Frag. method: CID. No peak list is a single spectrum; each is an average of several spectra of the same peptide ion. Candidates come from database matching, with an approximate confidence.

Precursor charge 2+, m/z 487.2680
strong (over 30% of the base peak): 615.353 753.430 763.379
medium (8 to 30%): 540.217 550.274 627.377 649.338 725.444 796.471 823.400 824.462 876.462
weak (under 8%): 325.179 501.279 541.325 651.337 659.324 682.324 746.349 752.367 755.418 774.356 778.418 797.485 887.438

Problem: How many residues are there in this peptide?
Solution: The peptide is 8 residues long.

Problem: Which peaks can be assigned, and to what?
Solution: 550.274 y4, 649.338 y5 +V, 763.379 y6 +N, 876.462 y7 +I, 325.179 b3 +PIN, 746.349 y6-NH3

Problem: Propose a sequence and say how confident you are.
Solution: PINVFMPR, probability 0.99

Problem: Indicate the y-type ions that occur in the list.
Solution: y4, y5, y6 and y7.

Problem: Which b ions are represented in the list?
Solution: b3.

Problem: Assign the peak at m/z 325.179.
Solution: The annotation at m/z 325.179 is b3, which stands for the first 3 residues (PIN), charge 1+.